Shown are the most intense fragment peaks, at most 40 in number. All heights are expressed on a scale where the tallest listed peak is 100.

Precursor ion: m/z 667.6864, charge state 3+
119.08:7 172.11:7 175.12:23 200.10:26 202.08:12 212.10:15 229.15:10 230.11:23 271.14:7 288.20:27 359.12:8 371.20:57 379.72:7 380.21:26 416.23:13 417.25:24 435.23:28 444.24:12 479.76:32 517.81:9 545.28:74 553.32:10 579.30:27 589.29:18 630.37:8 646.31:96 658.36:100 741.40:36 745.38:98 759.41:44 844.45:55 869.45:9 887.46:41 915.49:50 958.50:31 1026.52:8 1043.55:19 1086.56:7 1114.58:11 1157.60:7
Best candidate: [TMT6plex]-ADEITQAQAVVGGDEIR
ID confidence: confident, 99%
Mods: a TMT 6/10/11-plex tag on the N-terminus; Mass error: -0.2 ppm; Backbone bonds with an ion: 14 of 16; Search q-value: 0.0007; Observed mass: 2000.037 Da; Residues the ladder does not order: A1-D2, G13-D14
Annotation: y1 at 175.12; y2 at 288.20; y3 at 417.25; y5 at 589.29; y6 at 646.31; y7 at 745.38; y8 at 844.45; y9 at 915.49; y10 at 1043.55; y11 at 1114.58; b2 at 416.23; b3 at 545.28; b4 at 658.36; b5 at 759.41; b6 at 887.46; b7 at 958.50; b8 at 1086.56; b9 at 1157.60; y10-NH3 at 1026.52; b5-H2O at 741.40; b6-H2O at 869.45; a4 at 630.37; int. QA-CO at 172.11; int. QA at 200.10; int. TQ-H2O at 212.10; int. TQ at 230.11; int. AQA at 271.14; int. GGDE at 359.12

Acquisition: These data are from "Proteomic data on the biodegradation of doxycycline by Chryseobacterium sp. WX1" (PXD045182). Species sampled: Chryseobacterium sp. P567. Experimental condition: strain: WX1; material: cells; time: 24 h; medium: doxycycline degradation medium. The protease here was trypsin. Acquired on Orbitrap Exploris 480 with HCD.